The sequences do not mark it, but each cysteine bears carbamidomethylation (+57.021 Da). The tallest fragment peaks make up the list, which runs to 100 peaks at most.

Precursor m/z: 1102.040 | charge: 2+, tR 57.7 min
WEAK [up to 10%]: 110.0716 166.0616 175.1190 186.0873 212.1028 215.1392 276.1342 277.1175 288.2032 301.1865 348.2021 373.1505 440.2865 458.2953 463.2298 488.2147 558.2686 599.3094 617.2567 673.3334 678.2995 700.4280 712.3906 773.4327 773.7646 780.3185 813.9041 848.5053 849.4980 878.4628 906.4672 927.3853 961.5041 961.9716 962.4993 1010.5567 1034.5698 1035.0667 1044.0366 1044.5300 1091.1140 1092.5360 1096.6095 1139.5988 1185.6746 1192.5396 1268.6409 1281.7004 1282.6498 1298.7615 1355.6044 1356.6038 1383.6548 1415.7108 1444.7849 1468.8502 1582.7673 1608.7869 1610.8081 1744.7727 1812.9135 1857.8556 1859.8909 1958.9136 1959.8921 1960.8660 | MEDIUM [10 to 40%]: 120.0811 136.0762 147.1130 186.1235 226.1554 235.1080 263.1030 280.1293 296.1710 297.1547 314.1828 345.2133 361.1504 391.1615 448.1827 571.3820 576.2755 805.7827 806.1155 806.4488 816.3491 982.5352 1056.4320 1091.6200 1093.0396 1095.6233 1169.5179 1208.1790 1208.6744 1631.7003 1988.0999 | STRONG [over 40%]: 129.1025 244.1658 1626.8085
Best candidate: DFQGKPNFEEYFEILTPK as its M+1 isotope - highly likely, 90%
Formula: C104H148N22O31
Cleavages seen: 17 of 17
Protein match: Guanylate cyclase soluble subunit alpha-1 (GUCY1A1, Q02108)
Residues whose order the peaks leave open: none
Ion assignments: 120.0811: imm. F, 129.1025: y1-H2O+, 136.0762: imm. Y, 147.1130: y1+, 186.0873: int(QG), 186.1235: int(GK), 212.1028: int(PN), 215.1392: int(LT), 226.1554: y2-H2O+, 235.1080: a2+, 244.1658: y2+, 263.1030: b2+, 276.1342: int(FQ), 277.1175: int(FE), 314.1828: int(QGK), 345.2133: y3+, 373.1505: b3-H2O+, 391.1615: b3+, 440.2865: y4-H2O+, 448.1827: b4+, 458.2953: y4+, 488.2147: int(PNFE), 558.2686: b5-H2O+, 571.3820: y5+, 576.2755: b5+, 617.2567: int(PNFEE), 673.3334: b6+, 678.2995: b11++, 700.4280: y6+, 780.3185: int(PNFEEY), 813.9041: y13++, 816.3491: b13++, 906.4672: y15++, 961.9716: y16-NH3++, 1010.5567: y8+, 1044.0366: y17++, 1044.5300: y17++ 13C, 1092.5360: p-H2O++, 1093.0396: p-NH3++, 1139.5988: y9+, 1192.5396: b10+, 1268.6409: y10+, 1355.6044: b11+, 1356.6038: b11+ 13C, 1415.7108: y11+, 1608.7869: y13-H2O+, 1626.8085: y13+, 1631.7003: b13+, 1744.7727: b14+, 1857.8556: b15+, 1958.9136: b16+

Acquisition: Derived from Homo sapiens. Digestion was done with trypsin. The fragmentation method was HCD.